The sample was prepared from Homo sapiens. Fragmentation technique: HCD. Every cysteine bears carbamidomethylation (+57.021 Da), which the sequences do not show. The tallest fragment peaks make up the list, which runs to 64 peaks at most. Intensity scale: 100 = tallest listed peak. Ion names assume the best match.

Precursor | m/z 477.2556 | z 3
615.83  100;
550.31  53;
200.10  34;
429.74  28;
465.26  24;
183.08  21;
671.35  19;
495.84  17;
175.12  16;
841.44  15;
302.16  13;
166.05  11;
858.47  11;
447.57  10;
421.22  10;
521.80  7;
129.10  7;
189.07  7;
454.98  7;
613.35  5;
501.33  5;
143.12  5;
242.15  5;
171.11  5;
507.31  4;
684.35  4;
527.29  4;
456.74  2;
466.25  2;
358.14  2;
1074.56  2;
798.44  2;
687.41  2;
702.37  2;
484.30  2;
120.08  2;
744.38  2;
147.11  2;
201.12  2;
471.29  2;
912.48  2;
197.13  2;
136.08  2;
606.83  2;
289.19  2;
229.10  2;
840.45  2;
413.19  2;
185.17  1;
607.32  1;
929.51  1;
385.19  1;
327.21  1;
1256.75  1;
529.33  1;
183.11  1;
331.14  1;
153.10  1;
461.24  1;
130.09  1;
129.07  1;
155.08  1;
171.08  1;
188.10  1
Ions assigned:
175.12,y1 +R
501.33,y4 +GIR
858.47,y7 +PME
429.74,y7(2+)
929.51,y8 +A
465.26,y8(2+)
521.80,y9(2+) +L
550.31,y10(2+) +G
615.83,y11(2+) +M
200.10,b2 +AQ
331.14,b3 +M
484.30,y4-17
613.35,y5-17
744.38,y6-17
840.45,y7-18
841.44,y7-17
421.22,y7-17(2+)
912.48,y8-17
456.74,y8-17(2+)
606.83,y11-18(2+)
607.32,y11-17(2+)
671.35,y12-17(2+)
183.08,b2-17
143.12,int(GL-28)
171.11,int(GL)
189.07,int(MG)
229.10,int(PM)
242.15,int(GLA)
302.16,int(MGL)
358.14,int(PME)
684.35,int(PMEGIR)
Rank 1: AQMGLAPMEGIRR
Probability: 99%
Calculated monoisotopic mass: 1428.7330 Da
Backbone bonds with an ion: 7 of 12
Source protein: Agouti-related protein (AGRP, O00253)
Location: 21-33
Protein's organism: Homo sapiens
Residues whose order the peaks leave open: A1-Q2, P7-E9, G10-R12